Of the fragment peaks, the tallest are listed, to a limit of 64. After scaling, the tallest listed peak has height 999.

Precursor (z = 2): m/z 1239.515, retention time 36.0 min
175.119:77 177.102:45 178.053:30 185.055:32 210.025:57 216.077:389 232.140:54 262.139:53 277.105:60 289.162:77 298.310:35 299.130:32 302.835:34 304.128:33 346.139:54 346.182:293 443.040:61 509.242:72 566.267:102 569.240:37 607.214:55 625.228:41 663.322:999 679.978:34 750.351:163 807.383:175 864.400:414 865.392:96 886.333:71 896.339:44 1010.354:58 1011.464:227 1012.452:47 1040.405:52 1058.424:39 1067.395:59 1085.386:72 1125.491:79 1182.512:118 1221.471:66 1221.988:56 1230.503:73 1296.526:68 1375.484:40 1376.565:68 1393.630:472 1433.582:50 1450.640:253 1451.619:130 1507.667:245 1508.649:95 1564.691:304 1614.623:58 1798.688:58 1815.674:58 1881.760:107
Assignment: GFGDGYN(-nh3)GYGGGPGGGNFGGSPGYGGGR (confidence 0.65)
Observed mass: 2477.015 Da
Matched peaks: 175.119 -> y1, 232.140 -> y2, 289.162 -> y3, 346.182 -> y4, 509.242 -> y5, 566.267 -> y6, 663.322 -> y7, 750.351 -> y8, 807.383 -> y9, 864.400 -> y10, 1011.464 -> y11, 1125.491 -> y12, 1182.512 -> y13, 1393.630 -> y16, 1450.640 -> y17, 1507.667 -> y18, 1564.691 -> y19, 1881.760 -> y22, 1085.386 -> b12, 1614.623 -> b18, 1815.674 -> b21, 1010.354 -> b11-H2O, 1067.395 -> b12-H2O, 1221.471 -> b14-H2O, 1798.688 -> b21-NH3, 177.102 -> a2, 1230.503 -> precursor-H2O(2+)

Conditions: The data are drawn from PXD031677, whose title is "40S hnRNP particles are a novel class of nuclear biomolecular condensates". The origin of the sample is Homo sapiens. Proteins were digested with trypsin.